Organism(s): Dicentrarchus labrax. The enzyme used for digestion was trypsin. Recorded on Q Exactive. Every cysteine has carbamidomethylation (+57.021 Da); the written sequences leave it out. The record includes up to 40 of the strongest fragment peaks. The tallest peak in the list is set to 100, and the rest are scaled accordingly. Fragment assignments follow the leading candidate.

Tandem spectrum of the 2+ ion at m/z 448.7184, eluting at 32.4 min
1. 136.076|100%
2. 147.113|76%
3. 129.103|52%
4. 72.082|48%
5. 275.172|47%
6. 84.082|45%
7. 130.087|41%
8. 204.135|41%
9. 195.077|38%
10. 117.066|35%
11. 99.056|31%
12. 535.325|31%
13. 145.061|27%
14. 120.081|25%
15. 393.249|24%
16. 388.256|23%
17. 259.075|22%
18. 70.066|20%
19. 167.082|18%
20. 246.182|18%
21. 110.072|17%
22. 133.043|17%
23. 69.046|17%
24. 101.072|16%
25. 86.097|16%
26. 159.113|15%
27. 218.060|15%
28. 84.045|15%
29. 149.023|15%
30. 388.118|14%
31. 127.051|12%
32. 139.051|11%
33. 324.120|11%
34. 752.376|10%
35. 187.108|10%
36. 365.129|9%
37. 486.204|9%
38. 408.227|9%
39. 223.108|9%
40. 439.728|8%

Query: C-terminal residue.
K, that is, lysine.

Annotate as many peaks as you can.
147.113 (y1 +K) | 204.135 (y2 +G) | 275.172 (y3 +A) | 388.256 (y4 +L) | 535.325 (y5 +F) | 752.376 (y7 +GC) | 145.061 (b2 +GS) | 129.103 (y1-18) | 130.087 (y1-17) | 187.108 (y2-17) | 127.051 (b2-18) | 117.066 (a2) | 365.129 (int(GCF)) | 84.082 (immonium K-17) | 86.097 (immonium L/I) | 120.081 (immonium F) | 133.043 (immonium C(cam))

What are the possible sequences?
GSGCFLAGK
Certainty: secure, 99%